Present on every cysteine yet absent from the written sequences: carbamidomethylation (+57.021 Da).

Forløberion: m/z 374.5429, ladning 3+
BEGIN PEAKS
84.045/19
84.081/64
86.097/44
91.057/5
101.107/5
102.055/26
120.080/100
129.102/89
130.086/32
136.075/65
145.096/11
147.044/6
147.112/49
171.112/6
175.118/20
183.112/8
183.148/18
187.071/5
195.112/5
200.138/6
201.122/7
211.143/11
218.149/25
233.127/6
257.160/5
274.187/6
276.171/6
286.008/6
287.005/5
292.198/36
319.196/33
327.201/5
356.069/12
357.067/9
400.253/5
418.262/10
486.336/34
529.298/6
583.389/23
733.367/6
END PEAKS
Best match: FKLGEEVTAK (confidence 99%)
PTMs: none; Chemical formula: C51H84N12O16; Precursor error: -5.3 ppm; Matched intensity: 63%; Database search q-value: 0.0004; Neutral mass: 1120.607 Da; Residues the ladder does not order: F1-K2, G4-E6
Annotation:
BEGIN PEAKS
84.045/19 (imm. E-H2O)
84.081/64 (imm. K-NH3)
86.097/44 (imm. L/I)
91.057/5 (?)
101.107/5 (imm. K)
102.055/26 (imm. E)
120.080/100 (imm. F)
129.102/89 (y1-H2O+)
130.086/32 (y1-NH3+)
136.075/65 (?)
145.096/11 (?)
147.044/6 (?)
147.112/49 (y1+)
171.112/6 (?)
175.118/20 (?)
183.112/8 (?)
183.148/18 (?)
187.071/5 (?)
195.112/5 (?)
200.138/6 (y2-H2O+)
201.122/7 (y2-NH3+)
211.143/11 (?)
218.149/25 (y2+)
233.127/6 (?)
257.160/5 (?)
274.187/6 (?)
276.171/6 (b2+)
286.008/6 (?)
287.005/5 (?)
292.198/36 (?)
319.196/33 (y3+)
327.201/5 (?)
356.069/12 (?)
357.067/9 (?)
400.253/5 (y4-H2O+)
418.262/10 (y4+)
486.336/34 (?)
529.298/6 (y5-H2O+)
583.389/23 (?)
733.367/6 (y7+)
END PEAKS

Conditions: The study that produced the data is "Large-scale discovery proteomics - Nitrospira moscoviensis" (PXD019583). Derived from Nitrospira moscoviensis. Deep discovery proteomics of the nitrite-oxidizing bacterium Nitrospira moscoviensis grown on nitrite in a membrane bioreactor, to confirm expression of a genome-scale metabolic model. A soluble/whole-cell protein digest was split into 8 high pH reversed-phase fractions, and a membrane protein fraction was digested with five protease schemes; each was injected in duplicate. Recorded for this sample: run type: fraction series; strain: M-1; genome: NZ_CP011801.1; material: cells; medium: NOB mineral salts medium with nitrite; setting: membrane bioreactor, steady state; extract: soluble protein fraction, high pH reversed-phase fractionated; fraction: high pH fraction 3. The enzyme used for digestion was trypsin. The peptides were measured on Q Exactive.